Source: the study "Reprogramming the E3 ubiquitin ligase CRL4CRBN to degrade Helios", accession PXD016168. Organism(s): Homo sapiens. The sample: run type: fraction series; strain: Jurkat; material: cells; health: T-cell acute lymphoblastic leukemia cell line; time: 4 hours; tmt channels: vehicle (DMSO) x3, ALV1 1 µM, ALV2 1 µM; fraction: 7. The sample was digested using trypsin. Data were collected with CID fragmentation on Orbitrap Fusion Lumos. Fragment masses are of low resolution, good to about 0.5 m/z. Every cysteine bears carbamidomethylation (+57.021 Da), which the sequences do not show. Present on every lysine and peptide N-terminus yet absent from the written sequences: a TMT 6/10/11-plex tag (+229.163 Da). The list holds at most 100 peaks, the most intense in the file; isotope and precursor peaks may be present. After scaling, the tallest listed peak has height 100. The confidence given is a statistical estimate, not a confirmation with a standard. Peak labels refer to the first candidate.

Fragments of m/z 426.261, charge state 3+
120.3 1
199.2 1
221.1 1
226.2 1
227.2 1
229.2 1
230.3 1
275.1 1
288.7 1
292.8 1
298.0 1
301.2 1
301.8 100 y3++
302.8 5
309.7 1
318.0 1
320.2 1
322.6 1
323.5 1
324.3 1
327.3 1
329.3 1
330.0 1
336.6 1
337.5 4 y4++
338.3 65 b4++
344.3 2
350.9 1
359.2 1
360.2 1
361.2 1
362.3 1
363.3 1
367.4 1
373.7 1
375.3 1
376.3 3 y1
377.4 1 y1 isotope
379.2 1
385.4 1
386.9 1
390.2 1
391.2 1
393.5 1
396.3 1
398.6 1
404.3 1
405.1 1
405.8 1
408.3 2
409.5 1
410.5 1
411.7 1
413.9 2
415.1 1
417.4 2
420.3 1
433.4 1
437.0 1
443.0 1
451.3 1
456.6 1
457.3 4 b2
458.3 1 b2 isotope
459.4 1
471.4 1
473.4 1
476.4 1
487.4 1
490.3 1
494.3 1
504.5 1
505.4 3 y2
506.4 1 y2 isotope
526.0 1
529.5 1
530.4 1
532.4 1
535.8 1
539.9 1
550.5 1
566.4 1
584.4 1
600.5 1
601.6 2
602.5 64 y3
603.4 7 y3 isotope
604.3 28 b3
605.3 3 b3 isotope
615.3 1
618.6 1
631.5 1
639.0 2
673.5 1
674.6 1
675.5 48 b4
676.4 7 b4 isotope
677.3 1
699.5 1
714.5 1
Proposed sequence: VQFAPEK
Posterior probability: 99%
Mods: only the fixed ones | Chemical formula: C54[13C]8H99N11[15N]2O15 | Calculated monoisotopic mass: 1275.7593 Da | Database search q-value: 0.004 | Protein match: Beta-arrestin-2 (ARRB2, P32121) | Organism: Homo sapiens